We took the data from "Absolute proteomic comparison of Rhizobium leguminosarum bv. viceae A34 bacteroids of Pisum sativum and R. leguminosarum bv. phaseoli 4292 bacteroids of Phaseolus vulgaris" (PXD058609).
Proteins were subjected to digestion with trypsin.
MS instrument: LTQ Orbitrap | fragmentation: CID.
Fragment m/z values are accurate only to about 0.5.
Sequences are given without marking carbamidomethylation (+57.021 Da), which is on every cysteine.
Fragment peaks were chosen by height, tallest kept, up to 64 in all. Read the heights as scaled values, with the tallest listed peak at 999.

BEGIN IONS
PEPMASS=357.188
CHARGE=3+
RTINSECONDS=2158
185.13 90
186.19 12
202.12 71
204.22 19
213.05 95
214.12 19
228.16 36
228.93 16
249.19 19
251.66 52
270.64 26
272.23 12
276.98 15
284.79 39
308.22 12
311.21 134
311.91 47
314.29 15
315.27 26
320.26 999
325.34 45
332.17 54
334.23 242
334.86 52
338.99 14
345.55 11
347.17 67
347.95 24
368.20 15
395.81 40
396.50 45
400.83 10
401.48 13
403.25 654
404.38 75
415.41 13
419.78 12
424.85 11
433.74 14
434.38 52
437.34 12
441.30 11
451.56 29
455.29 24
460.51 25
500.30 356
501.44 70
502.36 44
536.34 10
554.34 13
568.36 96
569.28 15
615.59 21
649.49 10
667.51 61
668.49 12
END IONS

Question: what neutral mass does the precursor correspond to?
1068.542 Da = 3 × (m/z − 1.00728).

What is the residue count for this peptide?
10 residues.

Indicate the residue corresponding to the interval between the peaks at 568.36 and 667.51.
The difference is 99.15, which corresponds to valine (V), residue mass 99.07.

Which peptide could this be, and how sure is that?
AMHDLVAQGK (prob. 0.99)

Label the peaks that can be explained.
[(185.13, "b2-H2O"), (251.66, "y5++"), (284.79, "b5++"), (332.17, "y3"), (334.23, "b6++"), (403.25, "y4"), (404.38, "y4 13C"), (455.29, "b4"), (568.36, "b5"), (569.28, "b5 13C"), (615.59, "y6"), (667.51, "b6"), (668.49, "b6 13C")]

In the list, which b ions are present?
b4, b5 and b6.

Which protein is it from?
Aldo/keto reductase (GFL91_05160, A0A4R0BRY6, Rhizobium leguminosarum), residues 136 to 145 (not unique: other genes encoding it, 1).

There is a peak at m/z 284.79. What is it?
m/z 284.79, ion b5++, the first 5 residues (AMHDL), charge 2+.